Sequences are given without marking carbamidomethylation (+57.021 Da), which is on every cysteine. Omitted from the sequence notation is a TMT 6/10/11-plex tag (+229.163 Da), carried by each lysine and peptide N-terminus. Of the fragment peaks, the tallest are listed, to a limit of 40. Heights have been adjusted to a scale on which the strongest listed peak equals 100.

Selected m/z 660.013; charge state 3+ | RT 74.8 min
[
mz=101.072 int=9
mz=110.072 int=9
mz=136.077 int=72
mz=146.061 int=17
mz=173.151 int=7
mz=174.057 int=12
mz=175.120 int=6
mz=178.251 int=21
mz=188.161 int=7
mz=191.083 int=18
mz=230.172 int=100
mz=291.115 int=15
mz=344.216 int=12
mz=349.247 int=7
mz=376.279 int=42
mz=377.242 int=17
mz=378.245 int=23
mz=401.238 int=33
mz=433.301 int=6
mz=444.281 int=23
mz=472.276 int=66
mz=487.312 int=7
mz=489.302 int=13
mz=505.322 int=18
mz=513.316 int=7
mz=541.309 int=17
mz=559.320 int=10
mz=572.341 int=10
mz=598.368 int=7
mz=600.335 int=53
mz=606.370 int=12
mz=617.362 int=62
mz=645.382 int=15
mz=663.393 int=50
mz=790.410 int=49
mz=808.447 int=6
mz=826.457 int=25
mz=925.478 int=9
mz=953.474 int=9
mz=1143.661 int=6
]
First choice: NGAQW[Trp->Kynurenin]YAQYGTEK [good]
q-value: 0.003; Protein match: NADH dehydrogenase (Quinone) (Dhaf_1397, B8FNS8); Organism: Desulfitobacterium hafniense; Observed mass: 1977.017 Da; Order not shown by the fragments: A7-Q8
Explained peaks: 101.072 [imm. Q], 136.077 [imm. Y], 230.172 [intact tag], 344.216 [b1], 376.279 [y1], 401.238 [b2], 444.281 [a3], 472.276 [b3], 487.312 [y2-18], 505.322 [y2], 572.341 [a4], 600.335 [b4], 606.370 [y3], 645.382 [y4-18], 663.393 [y4], 790.410 [b5], 808.447 [y5-18], 826.457 [y5], 925.478 [a6], 953.474 [b6]

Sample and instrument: The sample derives from Desulfitobacterium hafniense DCB-2. Sample details: strain: DCB-2; material: cells; extract: OFF-Gel peptide fraction; fraction: 07. Enzyme: trypsin. Mass spectrometer: Orbitrap Fusion Lumos. Fragmentation method: HCD.